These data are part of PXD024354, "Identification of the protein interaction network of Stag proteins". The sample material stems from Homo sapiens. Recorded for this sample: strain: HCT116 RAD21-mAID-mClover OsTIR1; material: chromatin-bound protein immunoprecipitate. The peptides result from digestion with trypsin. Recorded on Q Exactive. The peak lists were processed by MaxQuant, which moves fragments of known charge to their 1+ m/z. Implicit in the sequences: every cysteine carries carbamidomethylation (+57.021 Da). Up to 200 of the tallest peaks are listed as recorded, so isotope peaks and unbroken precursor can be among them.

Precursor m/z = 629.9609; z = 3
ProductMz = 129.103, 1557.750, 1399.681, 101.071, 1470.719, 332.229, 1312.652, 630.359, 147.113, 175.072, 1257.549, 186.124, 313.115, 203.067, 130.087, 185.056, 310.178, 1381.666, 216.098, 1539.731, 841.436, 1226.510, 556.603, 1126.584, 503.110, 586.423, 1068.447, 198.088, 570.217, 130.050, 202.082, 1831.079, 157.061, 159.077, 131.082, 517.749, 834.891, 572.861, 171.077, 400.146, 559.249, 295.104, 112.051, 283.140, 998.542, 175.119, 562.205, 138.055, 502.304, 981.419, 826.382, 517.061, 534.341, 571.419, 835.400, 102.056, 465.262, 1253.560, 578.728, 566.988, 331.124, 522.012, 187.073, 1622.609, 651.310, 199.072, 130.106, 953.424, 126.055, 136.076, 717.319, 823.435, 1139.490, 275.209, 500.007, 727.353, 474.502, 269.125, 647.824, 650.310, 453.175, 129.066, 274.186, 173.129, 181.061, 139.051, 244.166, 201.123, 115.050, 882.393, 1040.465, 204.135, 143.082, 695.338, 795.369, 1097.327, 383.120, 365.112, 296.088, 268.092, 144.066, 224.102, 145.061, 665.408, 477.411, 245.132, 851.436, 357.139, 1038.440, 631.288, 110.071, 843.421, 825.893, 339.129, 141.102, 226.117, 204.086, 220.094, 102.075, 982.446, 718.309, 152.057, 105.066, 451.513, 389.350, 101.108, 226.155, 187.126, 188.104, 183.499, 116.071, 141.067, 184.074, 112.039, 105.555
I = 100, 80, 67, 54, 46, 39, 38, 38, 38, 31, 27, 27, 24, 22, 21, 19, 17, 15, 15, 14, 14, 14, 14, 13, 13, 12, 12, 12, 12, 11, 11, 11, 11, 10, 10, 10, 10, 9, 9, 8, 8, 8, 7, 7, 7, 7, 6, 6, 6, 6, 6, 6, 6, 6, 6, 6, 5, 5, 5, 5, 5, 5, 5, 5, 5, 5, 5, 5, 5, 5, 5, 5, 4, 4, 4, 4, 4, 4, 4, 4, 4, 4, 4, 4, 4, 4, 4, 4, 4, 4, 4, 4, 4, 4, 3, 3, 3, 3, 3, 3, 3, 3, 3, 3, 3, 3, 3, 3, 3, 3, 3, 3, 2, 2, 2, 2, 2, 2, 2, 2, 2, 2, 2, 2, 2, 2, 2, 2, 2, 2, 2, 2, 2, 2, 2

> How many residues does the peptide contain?
Residue count: 18.

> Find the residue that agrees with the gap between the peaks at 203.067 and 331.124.
Gap: 128.057 | Match: glutamine (Q) | Residue mass: 128.059

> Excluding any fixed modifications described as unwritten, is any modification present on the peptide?
No modification to report.

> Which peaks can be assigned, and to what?
101.071 -> imm. Q | 101.108 -> imm. K | 102.056 -> imm. E | 102.075 -> imm. Q M+1 | 129.103 -> y1-H2O | 130.087 -> y1-NH3 | 130.106 -> y1-H2O M+1 | 131.082 -> internal SA-CO | 141.067 -> internal SA-H2O | 145.061 -> internal SG | 147.113 -> y1 | 159.077 -> internal SA | 175.072 -> a2 | 185.056 -> b2-H2O | 186.124 -> internal GK | 187.073 -> internal GE | 187.126 -> internal GK M+1 | 188.104 -> internal SQ-CO | 198.088 -> internal SQ-H2O | 203.067 -> b2 | 216.098 -> internal SQ | 275.209 -> y2 | 313.115 -> b3-H2O | 331.124 -> b3 | 332.229 -> y3 | 400.146 -> b4-H2O | 647.824 -> y12-H2O++ | 823.435 -> y8-H2O | 834.891 -> y16-NH3++ | 835.400 -> y16-NH3++ M+1 | 841.436 -> y8 | 1126.584 -> y10 | 1312.652 -> y12 | 1381.666 -> y13-H2O | 1399.681 -> y13 | 1470.719 -> y14 | 1539.731 -> y15-H2O | 1557.750 -> y15

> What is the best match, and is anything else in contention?
DSQSASGEERPPEADGKK - 0.99

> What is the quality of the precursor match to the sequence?
Using the theoretical m/z of 629.9608, one obtains an error of +0.1 ppm.